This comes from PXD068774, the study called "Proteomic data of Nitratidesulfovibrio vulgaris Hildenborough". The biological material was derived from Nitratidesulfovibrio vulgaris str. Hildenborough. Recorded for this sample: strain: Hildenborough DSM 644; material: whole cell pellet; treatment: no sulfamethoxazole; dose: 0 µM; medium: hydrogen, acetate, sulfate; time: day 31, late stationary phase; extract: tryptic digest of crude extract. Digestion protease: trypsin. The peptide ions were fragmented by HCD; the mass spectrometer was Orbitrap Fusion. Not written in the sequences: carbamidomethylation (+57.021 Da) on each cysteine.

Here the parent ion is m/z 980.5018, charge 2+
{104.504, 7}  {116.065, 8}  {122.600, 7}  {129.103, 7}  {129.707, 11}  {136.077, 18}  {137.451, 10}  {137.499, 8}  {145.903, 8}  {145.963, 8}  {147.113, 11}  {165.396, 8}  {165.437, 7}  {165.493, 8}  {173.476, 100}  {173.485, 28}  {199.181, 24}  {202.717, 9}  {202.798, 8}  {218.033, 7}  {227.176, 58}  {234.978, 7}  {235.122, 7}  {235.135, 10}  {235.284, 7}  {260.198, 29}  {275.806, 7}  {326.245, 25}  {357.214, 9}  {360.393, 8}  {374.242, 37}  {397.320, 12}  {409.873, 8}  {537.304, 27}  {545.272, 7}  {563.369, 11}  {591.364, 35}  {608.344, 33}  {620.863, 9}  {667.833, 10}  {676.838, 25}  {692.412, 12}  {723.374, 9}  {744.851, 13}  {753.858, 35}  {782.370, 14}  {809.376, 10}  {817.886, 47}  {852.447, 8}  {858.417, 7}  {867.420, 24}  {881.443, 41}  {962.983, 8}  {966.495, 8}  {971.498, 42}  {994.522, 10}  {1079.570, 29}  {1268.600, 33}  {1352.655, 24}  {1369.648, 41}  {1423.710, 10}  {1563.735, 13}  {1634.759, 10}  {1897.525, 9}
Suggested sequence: LLVAGHTCNLGTDAYNLK
ID confidence: almost certain, 99%
Other candidates: nothing close
Molecular formula: C85H138N24O27S
Theoretical neutral mass: 1958.9884 Da
Error: +0.3 ppm
Bond coverage: 15 of 17
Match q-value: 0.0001
From protein: OmpA family protein (DVU_1422, Q72C62)
Protein positions: 286-303
Order taken from the database: G11-T12
Identified fragments: 129.103: y1-18; 136.077: imm(Y); 147.113: y1; 199.181: a2; 227.176: b2; 260.198: y2; 326.245: b3; 357.214: y3-17; 374.242: y3; 537.304: y4; 563.369: a6; 591.364: b6; 608.344: y5; 667.833: b13-18^2+; 676.838: b13^2+; 692.412: b7; 723.374: y6; 744.851: y13-18^2+; 753.858: y13^2+; 782.370: y14^2+; 809.376: y15-17^2+; 817.886: y15^2+; 852.447: b8; 858.417: y16-18^2+; 867.420: y16^2+; 881.443: y8; 966.495: b9; 971.498: precursor-18^2+; 994.522: y9; 1079.570: b10; 1268.600: y11; 1352.655: b13; 1369.648: y12; 1423.710: b14; 1563.735: y14; 1634.759: y15